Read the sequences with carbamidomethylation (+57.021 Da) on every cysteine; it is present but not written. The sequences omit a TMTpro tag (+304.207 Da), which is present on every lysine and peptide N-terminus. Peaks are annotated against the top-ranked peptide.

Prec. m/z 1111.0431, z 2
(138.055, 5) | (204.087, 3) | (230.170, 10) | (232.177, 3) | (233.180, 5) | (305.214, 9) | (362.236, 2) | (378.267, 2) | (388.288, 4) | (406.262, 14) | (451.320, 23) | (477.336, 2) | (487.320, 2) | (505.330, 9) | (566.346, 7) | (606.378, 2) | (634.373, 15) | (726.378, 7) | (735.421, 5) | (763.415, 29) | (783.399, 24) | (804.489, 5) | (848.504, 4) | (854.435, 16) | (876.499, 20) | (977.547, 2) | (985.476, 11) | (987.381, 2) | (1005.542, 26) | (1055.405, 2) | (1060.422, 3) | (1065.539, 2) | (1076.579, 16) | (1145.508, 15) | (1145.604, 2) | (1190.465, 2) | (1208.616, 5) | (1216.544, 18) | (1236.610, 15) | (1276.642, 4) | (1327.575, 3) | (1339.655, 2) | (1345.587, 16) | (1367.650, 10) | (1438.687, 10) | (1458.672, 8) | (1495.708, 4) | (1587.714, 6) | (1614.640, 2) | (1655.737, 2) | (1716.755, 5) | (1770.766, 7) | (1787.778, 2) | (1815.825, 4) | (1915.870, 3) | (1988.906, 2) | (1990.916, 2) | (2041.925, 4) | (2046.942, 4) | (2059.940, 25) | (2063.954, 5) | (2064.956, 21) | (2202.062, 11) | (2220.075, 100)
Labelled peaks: cleaved tag at 305.214; a1 at 378.267; b1 at 406.262; y1 at 451.320; a2 at 477.336; b2-18 at 487.320; b2 at 505.330; y2 at 566.346; a3 at 606.378; b3 at 634.373; y3 at 726.378; a4 at 735.421; b4 at 763.415; y4 at 783.399; a5 at 848.504; y5 at 854.435; b5 at 876.499; a6 at 977.547; y6 at 985.476; b6 at 1005.542; b7 at 1076.579; y7 at 1145.508; a8 at 1208.616; y8 at 1216.544; b8 at 1236.610; y9-18 at 1327.575; a9 at 1339.655; y9 at 1345.587; b9 at 1367.650; b10 at 1438.687; y10 at 1458.672; b11 at 1495.708; y11 at 1587.714; b12 at 1655.737; y12 at 1716.755; b13 at 1770.766; y13 at 1815.825
Top candidate: TVEEIEACMAGCDK
How sure: 0.99
PTMs: only the fixed ones; Calculated mass: 2220.0722 Da; Mass error: -0.2 ppm; Protein match: Xaa-Pro dipeptidase (Pepd, Q5I0D7); Precursor neutral mass: 2220.072 Da

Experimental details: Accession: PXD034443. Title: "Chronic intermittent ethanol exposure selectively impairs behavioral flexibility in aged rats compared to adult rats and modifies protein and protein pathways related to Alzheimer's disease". Biological source: Rattus norvegicus. Recorded for this sample: material: hippocampus; time: young adult (8 weeks old at start); tmt mix: ethanol gavage and water gavage rats; fraction: 16. Proteins were cut into peptides with trypsin. Instrument of acquisition: Q Exactive HF.